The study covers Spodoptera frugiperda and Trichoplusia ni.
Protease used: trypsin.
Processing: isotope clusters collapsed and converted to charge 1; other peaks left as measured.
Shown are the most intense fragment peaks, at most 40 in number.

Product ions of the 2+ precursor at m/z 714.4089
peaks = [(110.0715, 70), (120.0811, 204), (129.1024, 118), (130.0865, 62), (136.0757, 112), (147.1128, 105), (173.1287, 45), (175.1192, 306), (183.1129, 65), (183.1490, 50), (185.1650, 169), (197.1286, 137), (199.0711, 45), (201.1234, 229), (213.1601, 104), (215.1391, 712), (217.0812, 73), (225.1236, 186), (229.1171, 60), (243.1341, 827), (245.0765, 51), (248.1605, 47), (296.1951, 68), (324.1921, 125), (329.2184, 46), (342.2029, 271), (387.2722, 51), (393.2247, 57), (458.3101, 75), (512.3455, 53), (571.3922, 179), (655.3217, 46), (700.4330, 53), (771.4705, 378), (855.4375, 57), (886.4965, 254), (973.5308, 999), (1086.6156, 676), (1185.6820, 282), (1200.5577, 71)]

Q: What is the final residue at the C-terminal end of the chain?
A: The residue is arginine (R).

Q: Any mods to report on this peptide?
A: No, there is none to report.

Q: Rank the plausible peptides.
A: ELVISDAELALVR [99%]

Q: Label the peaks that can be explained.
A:
173.1287  int IS-CO
175.1192  y1
183.1129  int IS-H2O
185.1650  int LV-CO
201.1234  int IS
213.1601  int LV
215.1391  a2
225.1236  b2-H2O
243.1341  b2
324.1921  b3-H2O
342.2029  b3
387.2722  y3
458.3101  y4
571.3922  y5
700.4330  y6
771.4705  y7
886.4965  y8
973.5308  y9
1086.6156  y10
1185.6820  y11

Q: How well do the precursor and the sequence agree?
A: The calculated value is m/z 714.4088, and the resulting error is +0.1 ppm.